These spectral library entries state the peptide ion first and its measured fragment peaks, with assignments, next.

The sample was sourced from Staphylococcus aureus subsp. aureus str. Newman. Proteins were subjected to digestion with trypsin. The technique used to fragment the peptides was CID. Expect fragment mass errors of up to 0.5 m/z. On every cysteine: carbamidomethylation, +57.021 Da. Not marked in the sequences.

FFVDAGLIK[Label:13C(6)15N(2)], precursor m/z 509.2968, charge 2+
233.12,2
242.23,1
267.15,32 "a2+"
268.17,2
295.11,27 "b2+"
327.30,1
349.24,1
394.22,5 "b3+"
409.27,2
435.80,2 "y8++"
438.29,3 "y4+"
443.15,1
481.31,1
491.27,3 "b4-H2O+"
492.17,2
500.16,6
525.18,2
598.12,1
623.33,2
624.42,24 "y6+"
625.29,1 "y6+ iso1"
633.35,8
663.83,2
706.04,1
722.73,12
723.51,100 "y7+"
724.41,1 "y7+ iso1"
750.45,2 "b7+"
863.58,2 "b8+"
870.58,5 "y8+"
Chance of being right: 99%